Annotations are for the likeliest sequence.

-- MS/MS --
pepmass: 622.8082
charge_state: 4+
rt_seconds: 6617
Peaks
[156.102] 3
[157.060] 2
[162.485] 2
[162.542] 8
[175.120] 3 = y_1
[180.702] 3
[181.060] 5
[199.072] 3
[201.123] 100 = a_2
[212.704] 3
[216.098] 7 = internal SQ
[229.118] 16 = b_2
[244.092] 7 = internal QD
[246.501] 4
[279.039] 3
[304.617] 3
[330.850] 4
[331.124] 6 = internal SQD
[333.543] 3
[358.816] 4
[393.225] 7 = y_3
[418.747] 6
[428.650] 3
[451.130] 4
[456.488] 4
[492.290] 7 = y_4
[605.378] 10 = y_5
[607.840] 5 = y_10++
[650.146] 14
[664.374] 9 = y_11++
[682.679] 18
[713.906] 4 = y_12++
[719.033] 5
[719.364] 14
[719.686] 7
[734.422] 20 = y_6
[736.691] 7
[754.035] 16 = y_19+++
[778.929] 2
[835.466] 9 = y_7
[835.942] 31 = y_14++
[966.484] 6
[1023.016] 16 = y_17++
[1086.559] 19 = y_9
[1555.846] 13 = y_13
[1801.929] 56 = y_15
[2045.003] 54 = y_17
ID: DLSQDQMDEVLKNHTEIVFAR - 99%
Modified residues: none
Chemical formula: C106H170N30O37S
Theoretical neutral mass: 2487.2064 Da
Error: -1.1 ppm
Intensity explained: 75%
Backbone bonds with an ion: 15 of 20
Measured neutral mass: 2487.204 Da
Order not shown by the fragments: D1-L2, S3-Q4, D5-Q6, N13-H14, F19-A20

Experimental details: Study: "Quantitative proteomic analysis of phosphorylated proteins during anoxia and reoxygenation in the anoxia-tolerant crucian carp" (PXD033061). The sample originates from Carassius carassius. Proteolysis: trypsin. The mass spectrometer used for acquisition was Q Exactive.